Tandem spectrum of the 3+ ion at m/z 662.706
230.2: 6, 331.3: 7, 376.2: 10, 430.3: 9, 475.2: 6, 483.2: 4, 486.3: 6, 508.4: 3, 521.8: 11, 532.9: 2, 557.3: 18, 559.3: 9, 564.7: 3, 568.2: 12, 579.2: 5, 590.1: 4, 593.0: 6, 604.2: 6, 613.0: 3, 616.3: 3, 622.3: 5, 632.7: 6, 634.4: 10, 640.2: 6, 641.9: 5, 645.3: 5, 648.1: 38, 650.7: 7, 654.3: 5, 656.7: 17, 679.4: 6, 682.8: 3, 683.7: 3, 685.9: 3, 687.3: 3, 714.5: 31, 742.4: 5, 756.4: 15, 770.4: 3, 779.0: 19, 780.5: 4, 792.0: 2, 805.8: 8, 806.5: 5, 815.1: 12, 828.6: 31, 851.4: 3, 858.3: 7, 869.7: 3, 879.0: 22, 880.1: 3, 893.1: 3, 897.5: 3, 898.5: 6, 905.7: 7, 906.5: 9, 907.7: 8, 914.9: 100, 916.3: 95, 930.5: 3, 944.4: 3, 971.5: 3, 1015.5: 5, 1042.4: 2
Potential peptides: no peptide assigned
Observed mass: 1985.096 Da

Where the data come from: The study's record names Homo sapiens and Mus musculus. Sample conditions: material: sorted blood reticulocytes; method: TMT multiplexed, SPS-MS3 with FAIMS; fraction: BPRP fraction 11. The proteins had been digested by trypsin. Acquired with CID fragmentation. Low-resolution MS/MS; allow 0.5 m/z on fragment masses.